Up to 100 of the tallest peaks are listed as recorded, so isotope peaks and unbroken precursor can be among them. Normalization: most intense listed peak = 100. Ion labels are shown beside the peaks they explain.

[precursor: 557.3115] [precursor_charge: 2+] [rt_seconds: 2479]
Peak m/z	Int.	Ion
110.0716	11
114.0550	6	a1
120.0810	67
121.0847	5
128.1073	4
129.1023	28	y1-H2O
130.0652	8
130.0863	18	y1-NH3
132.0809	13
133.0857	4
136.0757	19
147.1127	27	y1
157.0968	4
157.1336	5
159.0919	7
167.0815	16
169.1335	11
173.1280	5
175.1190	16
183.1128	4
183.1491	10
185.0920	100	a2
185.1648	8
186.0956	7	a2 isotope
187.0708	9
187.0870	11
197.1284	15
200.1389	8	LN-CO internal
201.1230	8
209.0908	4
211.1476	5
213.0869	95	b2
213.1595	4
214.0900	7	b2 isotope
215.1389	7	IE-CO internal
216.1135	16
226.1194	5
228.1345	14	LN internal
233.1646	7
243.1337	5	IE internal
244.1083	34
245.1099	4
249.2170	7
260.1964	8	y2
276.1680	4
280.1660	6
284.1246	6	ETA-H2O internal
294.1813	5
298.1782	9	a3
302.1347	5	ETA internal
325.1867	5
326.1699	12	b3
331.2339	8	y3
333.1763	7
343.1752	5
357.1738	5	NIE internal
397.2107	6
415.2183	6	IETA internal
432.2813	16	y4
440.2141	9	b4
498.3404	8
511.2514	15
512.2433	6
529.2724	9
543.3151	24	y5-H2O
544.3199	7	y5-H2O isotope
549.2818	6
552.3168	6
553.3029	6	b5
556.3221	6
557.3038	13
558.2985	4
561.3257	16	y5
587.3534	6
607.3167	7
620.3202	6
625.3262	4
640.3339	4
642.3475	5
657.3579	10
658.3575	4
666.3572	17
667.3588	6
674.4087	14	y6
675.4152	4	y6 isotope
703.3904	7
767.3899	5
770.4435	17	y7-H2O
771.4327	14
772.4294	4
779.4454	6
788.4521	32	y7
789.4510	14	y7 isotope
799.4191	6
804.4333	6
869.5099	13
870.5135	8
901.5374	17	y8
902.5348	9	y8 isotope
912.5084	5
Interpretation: (+26)-DALNIETAIK
Match probability: 0.85
Other possibilities: other (prob. 0.15)
Mods: an acetaldehyde adduct on the N-terminus; Bond coverage: 8 of 9; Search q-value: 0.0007; Observed mass: 1112.608 Da; Stretches of unproven order: D1-A2

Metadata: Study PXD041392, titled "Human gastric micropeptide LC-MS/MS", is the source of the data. Sample from Homo sapiens. The sample: extract: 3-10 kDa ultrafiltration fraction. The protease here was trypsin. The mass spectrometer used was Orbitrap Fusion Lumos, with HCD as the fragmentation method.